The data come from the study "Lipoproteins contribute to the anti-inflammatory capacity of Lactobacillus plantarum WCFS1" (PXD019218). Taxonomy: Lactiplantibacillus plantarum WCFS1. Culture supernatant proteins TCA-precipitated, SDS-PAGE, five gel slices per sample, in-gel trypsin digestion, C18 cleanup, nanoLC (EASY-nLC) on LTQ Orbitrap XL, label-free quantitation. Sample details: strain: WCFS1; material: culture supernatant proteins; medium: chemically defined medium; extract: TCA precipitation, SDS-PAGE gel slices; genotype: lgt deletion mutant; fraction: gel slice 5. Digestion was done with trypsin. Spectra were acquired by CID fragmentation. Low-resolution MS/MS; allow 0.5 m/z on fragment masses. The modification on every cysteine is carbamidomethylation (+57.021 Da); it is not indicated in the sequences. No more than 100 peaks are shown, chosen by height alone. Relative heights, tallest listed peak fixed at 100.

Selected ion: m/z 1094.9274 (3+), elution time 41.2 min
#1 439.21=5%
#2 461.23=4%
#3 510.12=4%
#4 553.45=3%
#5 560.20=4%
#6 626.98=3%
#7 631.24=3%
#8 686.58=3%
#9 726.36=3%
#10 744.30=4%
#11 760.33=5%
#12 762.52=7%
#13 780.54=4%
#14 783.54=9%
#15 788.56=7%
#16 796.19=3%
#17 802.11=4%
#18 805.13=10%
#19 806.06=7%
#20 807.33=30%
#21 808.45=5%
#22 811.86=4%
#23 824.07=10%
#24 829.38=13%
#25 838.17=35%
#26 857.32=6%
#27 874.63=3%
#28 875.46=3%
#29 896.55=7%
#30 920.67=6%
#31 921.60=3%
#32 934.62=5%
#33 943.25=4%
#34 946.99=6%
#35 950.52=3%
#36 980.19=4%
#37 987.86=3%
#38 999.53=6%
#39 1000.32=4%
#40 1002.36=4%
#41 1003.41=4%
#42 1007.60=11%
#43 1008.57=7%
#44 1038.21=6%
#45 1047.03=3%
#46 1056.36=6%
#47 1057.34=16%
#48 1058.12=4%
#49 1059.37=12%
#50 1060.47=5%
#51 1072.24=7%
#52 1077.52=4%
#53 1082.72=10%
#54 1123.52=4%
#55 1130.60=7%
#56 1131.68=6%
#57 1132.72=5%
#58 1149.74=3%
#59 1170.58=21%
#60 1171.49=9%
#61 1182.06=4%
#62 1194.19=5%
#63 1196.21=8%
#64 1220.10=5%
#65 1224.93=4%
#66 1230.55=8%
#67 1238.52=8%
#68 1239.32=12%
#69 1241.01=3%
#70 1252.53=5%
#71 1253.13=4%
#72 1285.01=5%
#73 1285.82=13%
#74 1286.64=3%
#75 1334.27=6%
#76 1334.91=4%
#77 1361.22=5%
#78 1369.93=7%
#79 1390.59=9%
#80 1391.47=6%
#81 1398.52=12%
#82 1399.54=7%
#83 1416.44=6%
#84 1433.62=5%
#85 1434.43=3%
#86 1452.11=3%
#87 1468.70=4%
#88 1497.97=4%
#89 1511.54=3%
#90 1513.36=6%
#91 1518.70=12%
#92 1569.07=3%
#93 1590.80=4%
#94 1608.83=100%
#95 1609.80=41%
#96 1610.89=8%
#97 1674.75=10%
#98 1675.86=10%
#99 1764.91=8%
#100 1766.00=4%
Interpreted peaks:
805.13: y14++
807.33: y7
808.45: y7 M+1
838.17: b16++
946.99: y17++
999.53: b19++
1007.60: y9
1008.57: y9 M+1
1057.34: b20++
1170.58: y10
1171.49: y10 M+1
1182.06: b22++
1196.21: y21++
1334.27: y23++
1390.59: b13
1391.47: b13 M+1
1398.52: y12
1399.54: y12 M+1
1468.70: b27++
1518.70: b14
1590.80: y14-H2O
1608.83: y14
1609.80: y14 M+1
1674.75: b16
1675.86: b16 M+1
1764.91: y16
1766.00: y16 M+1
Proposed peptide: NGSGTQAYLKEQLKGVPLIDYSLPYEAVTK
Match probability: 99%
Theoretical neutral mass: 3281.7184 Da | Mass error: +12.8 ppm | Explained intensity: 51% | Bond coverage: 12 of 29 | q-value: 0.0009 | Measured neutral mass: 3281.760 Da